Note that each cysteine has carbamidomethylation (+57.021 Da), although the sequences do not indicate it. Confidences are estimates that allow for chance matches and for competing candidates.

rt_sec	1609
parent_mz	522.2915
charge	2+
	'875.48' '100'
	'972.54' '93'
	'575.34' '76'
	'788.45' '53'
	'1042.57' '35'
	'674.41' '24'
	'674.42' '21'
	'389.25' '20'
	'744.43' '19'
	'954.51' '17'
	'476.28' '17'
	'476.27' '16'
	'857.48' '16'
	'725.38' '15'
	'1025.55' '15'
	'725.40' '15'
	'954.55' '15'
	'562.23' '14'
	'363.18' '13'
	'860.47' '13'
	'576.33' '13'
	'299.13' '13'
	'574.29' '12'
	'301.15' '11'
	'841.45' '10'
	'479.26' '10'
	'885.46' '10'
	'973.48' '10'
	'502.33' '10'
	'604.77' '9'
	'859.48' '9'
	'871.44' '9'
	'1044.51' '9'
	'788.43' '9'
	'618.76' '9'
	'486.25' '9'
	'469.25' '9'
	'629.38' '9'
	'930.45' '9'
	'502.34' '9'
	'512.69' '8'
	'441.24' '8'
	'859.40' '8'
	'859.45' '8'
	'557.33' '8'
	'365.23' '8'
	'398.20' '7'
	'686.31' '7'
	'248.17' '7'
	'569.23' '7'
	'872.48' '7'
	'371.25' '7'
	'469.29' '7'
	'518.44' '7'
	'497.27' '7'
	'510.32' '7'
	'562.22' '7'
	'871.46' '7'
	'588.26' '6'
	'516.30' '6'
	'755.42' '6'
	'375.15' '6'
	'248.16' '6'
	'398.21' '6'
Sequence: APSNVVLDTK
ID confidence: near certain
Close rivals: none close
Mods: none
Monoisotopic mass: 1042.5659 Da
Mass error: +2.5 ppm
Share of listed intensity explained: 45%
Bonds covered: 8 of 9
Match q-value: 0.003
Cleavage: one end was not made by the enzyme
Order taken from the database: T9-K10
Annotated peaks: 248.16 is y2, 299.13 is int PSN, 301.15 is int SNV, 363.18 is y3, 476.27 is y4, 497.27 is int PSNVV, 557.33 is y5-H2O, 575.34 is y5, 674.41 is y6, 788.45 is y7, 857.48 is y8-H2O, 875.48 is y8, 972.54 is y9

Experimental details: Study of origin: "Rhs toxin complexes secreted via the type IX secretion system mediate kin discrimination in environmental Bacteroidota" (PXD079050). The sample originates from Chryseobacterium nematophagum. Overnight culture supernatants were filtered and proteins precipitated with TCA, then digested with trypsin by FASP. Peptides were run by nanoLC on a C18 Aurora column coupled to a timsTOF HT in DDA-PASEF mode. Recorded for this sample: material: culture supernatant (secreted proteins); genotype: wild type; time: overnight culture; extract: TCA precipitation. Protease for the digest: trypsin. The measurements were made on timsTOF HT.